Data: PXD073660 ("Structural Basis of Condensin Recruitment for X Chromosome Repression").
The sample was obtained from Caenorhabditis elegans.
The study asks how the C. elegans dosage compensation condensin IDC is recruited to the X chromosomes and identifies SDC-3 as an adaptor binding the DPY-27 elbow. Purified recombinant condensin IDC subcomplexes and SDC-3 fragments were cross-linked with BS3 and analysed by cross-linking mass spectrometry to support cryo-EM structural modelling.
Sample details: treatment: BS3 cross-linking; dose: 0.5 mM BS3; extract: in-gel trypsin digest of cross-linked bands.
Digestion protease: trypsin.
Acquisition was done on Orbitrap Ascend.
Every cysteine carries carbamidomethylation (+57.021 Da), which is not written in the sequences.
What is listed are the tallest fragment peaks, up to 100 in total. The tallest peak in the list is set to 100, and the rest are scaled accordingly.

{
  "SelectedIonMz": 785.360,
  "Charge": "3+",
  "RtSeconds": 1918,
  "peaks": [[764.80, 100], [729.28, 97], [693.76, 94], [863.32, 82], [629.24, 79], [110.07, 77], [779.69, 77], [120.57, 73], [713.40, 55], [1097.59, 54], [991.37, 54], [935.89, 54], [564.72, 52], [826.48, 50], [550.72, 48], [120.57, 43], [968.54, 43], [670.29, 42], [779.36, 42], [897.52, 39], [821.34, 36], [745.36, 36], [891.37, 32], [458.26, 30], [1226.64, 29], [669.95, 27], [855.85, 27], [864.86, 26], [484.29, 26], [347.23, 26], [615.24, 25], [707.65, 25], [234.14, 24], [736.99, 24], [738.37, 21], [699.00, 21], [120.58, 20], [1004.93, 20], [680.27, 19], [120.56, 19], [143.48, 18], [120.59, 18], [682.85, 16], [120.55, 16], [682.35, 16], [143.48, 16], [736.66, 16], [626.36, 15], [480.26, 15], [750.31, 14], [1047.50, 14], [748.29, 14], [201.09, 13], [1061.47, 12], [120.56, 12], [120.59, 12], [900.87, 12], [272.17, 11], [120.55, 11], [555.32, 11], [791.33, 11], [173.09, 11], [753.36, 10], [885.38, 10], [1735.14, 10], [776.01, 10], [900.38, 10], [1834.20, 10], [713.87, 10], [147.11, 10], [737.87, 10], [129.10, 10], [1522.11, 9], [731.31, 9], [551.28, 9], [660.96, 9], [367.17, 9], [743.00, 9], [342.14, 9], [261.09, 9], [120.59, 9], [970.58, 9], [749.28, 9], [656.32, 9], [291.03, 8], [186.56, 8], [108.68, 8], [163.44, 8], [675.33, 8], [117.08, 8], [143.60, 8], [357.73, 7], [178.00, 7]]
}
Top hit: MEESRDDQHEEAALSAAHLSK
Probability correct: 99%
Elemental formula: C95H152N30O38S; Intensity explained: 61%; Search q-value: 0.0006; Protein: Mitotic chromosome and X-chromosome-associated protein mix-1 (mix-1, Q09591); Position in protein: 285-305; Species: Caenorhabditis elegans; Neutral mass: 2353.058 Da; Residues whose order the peaks leave open: M1-E2, E3-D6
Fragment ions:
- 147.11: y1
- 234.14: y2
- 347.23: y3
- 484.29: y4
- 555.32: y5
- 626.36: y6
- 713.40: y7
- 826.48: y8
- 897.52: y9
- 968.54: y10
- 1097.59: y11
- 1226.64: y12
- 682.35: y13++
- 1047.50: y19++
- 261.09: b2
- 748.29: b6
- 863.32: b7
- 991.37: b8
- 564.72: b9++
- 629.24: b10++
- 693.76: b11++
- 729.28: b12++
- 764.80: b13++
- 821.34: b14++
- 864.86: b15++
- 900.38: b16++
- 935.89: b17++
- 129.10: y1-H2O
- 855.85: b15-H2O++
- 891.37: b16-H2O++
- 779.36: prec-H2O+++
- 779.69: prec-NH3+++
- 173.09: internal-EA-CO
- 201.09: internal-EA
- 367.17: internal-SAAH
- 110.07: immonium H
- 682.85: y13++ isotope